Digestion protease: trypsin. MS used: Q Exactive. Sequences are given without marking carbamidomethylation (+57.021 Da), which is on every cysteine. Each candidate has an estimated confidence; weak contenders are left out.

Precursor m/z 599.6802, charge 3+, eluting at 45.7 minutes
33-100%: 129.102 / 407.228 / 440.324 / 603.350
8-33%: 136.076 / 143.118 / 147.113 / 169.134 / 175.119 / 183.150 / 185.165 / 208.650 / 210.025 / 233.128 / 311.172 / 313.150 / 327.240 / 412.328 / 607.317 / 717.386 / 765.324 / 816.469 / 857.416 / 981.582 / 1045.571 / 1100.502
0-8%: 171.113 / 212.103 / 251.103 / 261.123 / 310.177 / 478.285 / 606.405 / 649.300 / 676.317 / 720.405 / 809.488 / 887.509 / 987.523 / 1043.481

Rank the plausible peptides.
1) KVVLPSQGTAVNPVPYK - 0.99

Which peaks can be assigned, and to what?
y3+ 407.228
b4+ 440.324
y1-H2O+ 129.102
y5+ 603.350
y6+ 717.386
y1+ 147.113
y7+ 816.469
Y immonium 136.076
b3+ 327.240
b10+ 981.582
y10+ 1045.571
a4+ 412.328
AV-CO internal 143.118
VNP internal 311.172
PSQ internal 313.150
PY-CO internal 233.128
NP internal 212.103
AV internal 171.113
b6-H2O+ 606.405
PY internal 261.123
y8+ 887.509
b8+ 809.488
y2+ 310.177

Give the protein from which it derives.
Sortase-like protein (RAM_00195, A0A9R0U4L8), residues 279 to 295.

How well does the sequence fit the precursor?
From the calculated m/z, 599.6805, an error of -0.5 ppm follows.

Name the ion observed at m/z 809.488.
m/z 809.488, ion b8+, the first 8 residues (KVVLPSQG), charge 1+.